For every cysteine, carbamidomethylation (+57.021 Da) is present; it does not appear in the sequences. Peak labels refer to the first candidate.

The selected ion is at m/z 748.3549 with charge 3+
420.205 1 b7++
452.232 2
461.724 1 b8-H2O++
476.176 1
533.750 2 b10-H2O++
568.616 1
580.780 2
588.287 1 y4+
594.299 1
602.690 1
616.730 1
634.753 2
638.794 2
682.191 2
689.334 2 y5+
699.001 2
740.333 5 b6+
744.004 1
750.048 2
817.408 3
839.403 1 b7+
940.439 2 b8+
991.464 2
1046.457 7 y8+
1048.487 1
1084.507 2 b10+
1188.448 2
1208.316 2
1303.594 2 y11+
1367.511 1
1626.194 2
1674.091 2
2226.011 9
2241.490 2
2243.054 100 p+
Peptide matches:
1. RFGESYVTSGINDQTHFER	90%
Mods: none | Formula: C97H143N29O33 | Monoisotopic mass: 2242.0403 Da | Matched intensity: 74% | Bond coverage: 7 of 18 | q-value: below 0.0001 | Source protein: Putative porin (SAMN05444388_11364, A0A1M5UA42) | Species: Flavobacterium johnsoniae | Neutral mass: 2242.043 Da | Order not shown by the fragments: R1-Y6, S9-G10, N12-Q14, H16-R19

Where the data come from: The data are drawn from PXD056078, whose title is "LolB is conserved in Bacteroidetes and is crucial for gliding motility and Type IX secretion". Material from Flavobacterium johnsoniae was analysed. Proteins were cut into peptides with trypsin. The data come from timsTOF Pro.